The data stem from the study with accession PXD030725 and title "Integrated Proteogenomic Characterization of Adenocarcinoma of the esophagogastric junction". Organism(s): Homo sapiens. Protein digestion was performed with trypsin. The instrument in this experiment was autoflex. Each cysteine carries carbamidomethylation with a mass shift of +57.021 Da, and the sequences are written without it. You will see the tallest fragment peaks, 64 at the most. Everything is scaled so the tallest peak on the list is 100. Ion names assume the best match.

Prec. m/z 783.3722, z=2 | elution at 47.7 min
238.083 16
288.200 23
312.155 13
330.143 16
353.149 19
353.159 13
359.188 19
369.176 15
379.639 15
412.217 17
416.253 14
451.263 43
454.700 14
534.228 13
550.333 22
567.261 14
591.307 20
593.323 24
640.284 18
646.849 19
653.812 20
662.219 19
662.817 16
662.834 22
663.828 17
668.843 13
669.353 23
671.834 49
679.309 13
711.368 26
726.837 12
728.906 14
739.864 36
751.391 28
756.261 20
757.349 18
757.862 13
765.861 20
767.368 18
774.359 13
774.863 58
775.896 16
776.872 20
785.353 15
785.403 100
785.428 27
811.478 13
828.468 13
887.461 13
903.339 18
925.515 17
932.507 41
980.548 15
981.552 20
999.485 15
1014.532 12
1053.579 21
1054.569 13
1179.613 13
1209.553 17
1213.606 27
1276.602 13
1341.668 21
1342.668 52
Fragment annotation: {"y2+": 288.200, "y3+": 451.263, "y4+": 550.333, "y7+": 925.515, "y8+": 1053.579, "y9+": 1213.606, "y10+": 1341.668, "y11++": 739.864, "b3+": 353.159, "b6+": 756.261, "b7+": 903.339, "y10-NH3++": 662.817, "parent-NH3++": 774.863}
Ranked matches: {"SHQCQDFIVYLR": "99%"}
PTMs: only the fixed ones; Molecular formula: C69H104N20O20S; Calculated monoisotopic mass: 1564.7456 Da; Precursor mass error: -10.1 ppm; Share of listed intensity explained: 25%; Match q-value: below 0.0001; Measured neutral mass: 1564.730 Da; Order taken from the database: L11-R12